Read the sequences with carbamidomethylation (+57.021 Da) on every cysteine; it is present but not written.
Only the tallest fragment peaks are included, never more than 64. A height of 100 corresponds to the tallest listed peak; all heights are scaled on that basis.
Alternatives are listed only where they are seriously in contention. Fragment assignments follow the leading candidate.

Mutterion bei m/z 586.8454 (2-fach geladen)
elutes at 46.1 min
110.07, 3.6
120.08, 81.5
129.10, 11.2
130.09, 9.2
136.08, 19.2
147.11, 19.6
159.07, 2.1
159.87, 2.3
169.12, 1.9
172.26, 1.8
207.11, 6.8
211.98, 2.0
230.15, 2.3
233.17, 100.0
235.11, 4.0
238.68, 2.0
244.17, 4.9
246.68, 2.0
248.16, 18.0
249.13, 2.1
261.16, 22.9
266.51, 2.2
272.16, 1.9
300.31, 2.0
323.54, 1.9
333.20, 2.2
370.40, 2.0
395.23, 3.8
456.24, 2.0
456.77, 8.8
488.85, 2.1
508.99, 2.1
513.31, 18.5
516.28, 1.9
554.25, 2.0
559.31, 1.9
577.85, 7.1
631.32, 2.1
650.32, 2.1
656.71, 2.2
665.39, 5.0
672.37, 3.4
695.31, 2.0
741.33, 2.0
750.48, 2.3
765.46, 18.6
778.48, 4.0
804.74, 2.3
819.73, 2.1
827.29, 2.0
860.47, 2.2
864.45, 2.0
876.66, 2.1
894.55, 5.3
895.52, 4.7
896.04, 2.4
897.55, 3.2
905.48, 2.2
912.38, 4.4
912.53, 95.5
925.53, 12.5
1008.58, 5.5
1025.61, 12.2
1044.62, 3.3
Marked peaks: {"233.17": "a2", "912.53": "y7", "120.08": "imm(F)", "261.16": "b2", "147.11": "y1", "765.46": "y6", "513.31": "y8^2", "248.16": "y2", "925.53": "b7", "1025.61": "y8", "129.10": "y1-H2O", "130.09": "y1-NH3", "456.77": "y7^2", "395.23": "y3", "230.15": "y2-H2O", "249.13": "int FT"}
Best match: FIFTRIFTK
Confidence in the match: 99%
Error: +0.8 ppm; Share of listed intensity explained: 74%; Bonds covered: 6 of 8; Protein: Complement component C8 alpha chain (C8A, P07357); Protein positions: 287-295; Order not fixed by the main ion series: T4-I6

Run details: The sample material stems from Homo sapiens. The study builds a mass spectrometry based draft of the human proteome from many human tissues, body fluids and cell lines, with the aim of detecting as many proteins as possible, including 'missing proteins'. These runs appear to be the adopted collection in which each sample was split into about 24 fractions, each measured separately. Proteins were proteolysed with trypsin. Tandem mass spectra were obtained by HCD.